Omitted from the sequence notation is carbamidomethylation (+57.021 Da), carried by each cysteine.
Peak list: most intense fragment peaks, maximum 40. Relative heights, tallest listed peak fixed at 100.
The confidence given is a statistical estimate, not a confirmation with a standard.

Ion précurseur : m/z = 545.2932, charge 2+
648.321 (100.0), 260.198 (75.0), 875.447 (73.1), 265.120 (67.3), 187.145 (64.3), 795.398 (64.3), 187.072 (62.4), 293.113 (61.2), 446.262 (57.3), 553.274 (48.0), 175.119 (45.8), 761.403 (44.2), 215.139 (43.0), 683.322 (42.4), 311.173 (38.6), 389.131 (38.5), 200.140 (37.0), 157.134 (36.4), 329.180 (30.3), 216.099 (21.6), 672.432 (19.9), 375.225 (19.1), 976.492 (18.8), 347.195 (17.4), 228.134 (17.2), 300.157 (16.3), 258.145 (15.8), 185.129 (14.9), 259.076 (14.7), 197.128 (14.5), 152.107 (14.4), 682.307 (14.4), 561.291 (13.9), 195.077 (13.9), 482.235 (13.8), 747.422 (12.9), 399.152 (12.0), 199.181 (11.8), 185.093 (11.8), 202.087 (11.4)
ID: LTNISDADLK, almost certain
Modified residues: none | Precursor mass error: +0.5 ppm | Intensity explained: 58% | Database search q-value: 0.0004 | Source protein: SnoaL-like domain-containing protein (THAPSDRAFT_923, B8BSU3) | Order not shown by the fragments: L9-K10
Annotated peaks: 187.072 [DA internal] | 187.145 [a2] | 197.128 [b2-H2O] | 200.140 [NI-CO internal] | 215.139 [b2] | 216.099 [TN internal] | 228.134 [NI internal] | 260.198 [y2] | 300.157 [ADL internal] | 311.173 [b3-H2O] | 329.180 [b3] | 375.225 [y3] | 389.131 [SDAD internal] | 446.262 [y4] | 561.291 [y5] | 648.321 [y6] | 761.403 [y7] | 875.447 [y8] | 976.492 [y9]

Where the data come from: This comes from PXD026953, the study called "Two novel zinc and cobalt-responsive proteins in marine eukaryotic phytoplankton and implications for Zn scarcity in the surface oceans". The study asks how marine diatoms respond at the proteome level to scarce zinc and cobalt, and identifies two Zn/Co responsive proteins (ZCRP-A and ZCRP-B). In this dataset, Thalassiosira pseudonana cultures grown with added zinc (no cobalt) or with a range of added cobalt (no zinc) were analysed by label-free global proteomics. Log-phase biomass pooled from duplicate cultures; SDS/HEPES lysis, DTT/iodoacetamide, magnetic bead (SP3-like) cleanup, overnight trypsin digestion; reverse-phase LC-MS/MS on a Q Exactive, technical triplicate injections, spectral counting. Sample conditions: organism: Thalassiosira pseudonana; strain: CCMP1335; material: whole cells; treatment: cobalt added (no zinc); time: log phase; medium: EDTA-buffered trace metal seawater medium. Cleaved with trypsin. Instrument for these spectra: Q Exactive.